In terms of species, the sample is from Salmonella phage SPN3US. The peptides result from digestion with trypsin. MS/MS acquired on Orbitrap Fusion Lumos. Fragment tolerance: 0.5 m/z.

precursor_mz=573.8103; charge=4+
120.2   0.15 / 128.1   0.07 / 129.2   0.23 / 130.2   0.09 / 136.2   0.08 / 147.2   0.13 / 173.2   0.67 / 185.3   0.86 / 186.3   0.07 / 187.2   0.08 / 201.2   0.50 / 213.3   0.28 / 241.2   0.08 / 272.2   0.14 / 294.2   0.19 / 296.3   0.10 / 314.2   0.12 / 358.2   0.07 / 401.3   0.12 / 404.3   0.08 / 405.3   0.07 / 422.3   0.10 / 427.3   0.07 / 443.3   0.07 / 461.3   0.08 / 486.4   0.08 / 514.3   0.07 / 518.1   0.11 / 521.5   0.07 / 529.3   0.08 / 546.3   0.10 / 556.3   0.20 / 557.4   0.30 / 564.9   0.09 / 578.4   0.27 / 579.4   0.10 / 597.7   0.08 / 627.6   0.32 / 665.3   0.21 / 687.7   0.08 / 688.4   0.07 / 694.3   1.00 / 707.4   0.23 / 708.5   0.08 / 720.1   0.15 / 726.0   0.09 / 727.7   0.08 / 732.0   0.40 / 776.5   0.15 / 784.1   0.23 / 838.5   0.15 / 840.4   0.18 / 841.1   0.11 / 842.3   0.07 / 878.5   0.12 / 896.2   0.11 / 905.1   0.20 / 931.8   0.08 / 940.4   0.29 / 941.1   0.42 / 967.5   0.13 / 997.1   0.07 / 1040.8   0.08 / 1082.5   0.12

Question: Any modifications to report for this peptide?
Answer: The answer is no.

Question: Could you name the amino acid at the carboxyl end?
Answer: K, lysine.

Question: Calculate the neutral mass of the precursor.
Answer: 2291.212 Da, found by subtracting 1.00728 from the m/z and multiplying the difference by 4.

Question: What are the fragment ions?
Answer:
* 120.2 = imm(F)
* 129.2 = y1-H2O
* 147.2 = y1
* 185.3 = a2
* 213.3 = b2
* 272.2 = a3
* 294.2 = y2
* 422.3 = y3
* 578.4 = y5
* 579.4 = y5 isotope
* 627.6 = y16+++
* 665.3 = y17+++
* 694.3 = y18+++
* 707.4 = y6
* 720.1 = y12++
* 732.0 = y19+++
* 784.1 = y13++
* 838.5 = y7
* 840.4 = y14++
* 896.2 = y15-H2O++
* 905.1 = y15++
* 940.4 = y16++
* 967.5 = y8
* 997.1 = y17++
* 1040.8 = y18++
* 1082.5 = y9

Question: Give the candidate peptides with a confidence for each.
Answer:
  VLSLAELKDKLDEMEGVQFK - 0.99